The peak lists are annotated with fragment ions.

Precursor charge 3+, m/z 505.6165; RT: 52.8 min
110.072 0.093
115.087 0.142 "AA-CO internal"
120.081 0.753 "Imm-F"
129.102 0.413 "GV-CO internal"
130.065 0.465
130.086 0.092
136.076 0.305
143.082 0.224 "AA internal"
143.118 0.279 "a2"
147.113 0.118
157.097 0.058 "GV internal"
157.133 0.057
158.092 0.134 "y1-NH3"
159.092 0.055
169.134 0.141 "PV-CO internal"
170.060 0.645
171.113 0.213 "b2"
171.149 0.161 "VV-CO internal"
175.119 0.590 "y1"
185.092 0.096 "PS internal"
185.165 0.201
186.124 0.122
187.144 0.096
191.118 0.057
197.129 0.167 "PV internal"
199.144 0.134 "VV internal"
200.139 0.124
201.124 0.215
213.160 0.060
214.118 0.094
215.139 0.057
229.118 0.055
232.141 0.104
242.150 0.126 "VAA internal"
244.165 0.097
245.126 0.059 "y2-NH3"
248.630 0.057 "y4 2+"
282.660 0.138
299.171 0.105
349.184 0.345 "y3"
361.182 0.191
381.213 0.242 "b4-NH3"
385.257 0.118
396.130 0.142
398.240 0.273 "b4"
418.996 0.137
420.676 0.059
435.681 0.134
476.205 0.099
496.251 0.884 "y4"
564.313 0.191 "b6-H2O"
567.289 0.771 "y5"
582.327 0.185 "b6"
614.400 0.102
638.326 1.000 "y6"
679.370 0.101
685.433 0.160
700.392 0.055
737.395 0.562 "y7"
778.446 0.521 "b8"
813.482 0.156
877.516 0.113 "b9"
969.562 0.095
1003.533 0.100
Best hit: LGVQPSPVVAAFSSR
Probability: 90%
Modifications: none
Molecular formula: C68H111N19O20
Precursor mass error: +1.6 ppm
Cleavages seen: 9 of 14
Residues whose order the peaks leave open: L1-G2, V3-Q4, P5-S6, P7-V8

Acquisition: Protein digestion was performed with trypsin. Acquisition instrument: Q Exactive HF.